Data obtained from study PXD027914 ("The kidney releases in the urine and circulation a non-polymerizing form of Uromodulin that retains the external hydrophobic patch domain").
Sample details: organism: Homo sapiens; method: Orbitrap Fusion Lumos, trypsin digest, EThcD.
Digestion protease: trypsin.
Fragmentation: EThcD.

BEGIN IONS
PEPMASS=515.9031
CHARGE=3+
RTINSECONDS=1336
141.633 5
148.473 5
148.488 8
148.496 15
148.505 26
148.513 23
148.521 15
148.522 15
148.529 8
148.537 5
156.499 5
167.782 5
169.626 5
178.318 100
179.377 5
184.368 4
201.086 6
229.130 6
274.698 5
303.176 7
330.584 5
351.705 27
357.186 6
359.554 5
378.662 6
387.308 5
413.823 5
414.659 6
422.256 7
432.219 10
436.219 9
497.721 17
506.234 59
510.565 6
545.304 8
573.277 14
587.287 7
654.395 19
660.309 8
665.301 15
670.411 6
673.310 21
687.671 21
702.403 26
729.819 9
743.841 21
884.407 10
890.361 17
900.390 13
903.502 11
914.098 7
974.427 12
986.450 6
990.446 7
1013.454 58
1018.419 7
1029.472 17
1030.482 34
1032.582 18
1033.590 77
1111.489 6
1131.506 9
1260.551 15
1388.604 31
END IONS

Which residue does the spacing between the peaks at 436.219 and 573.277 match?
Observed difference: 137.058. Matching residue: histidine (H). Residue mass: 137.059.

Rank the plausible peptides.
AEAFHSDDQIEQR (99%)

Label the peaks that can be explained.
201.086 b2, 303.176 y2, 432.219 y3, 436.219 c4, 545.304 y4, 573.277 c5, 660.309 c6, 665.301 z11²⁺, 673.310 y11²⁺, 729.819 z12²⁺, 890.361 c8, 974.427 z8, 990.446 y8, 1018.419 c9, 1111.489 z9, 1131.506 c10, 1260.551 c11, 1388.604 c12

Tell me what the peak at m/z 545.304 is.
m/z: 545.304 | Ion: y4 | Description: the last 4 residues (IEQR), charge 1+

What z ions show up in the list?
z8, z9, z11 and z12.

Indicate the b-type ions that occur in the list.
b2.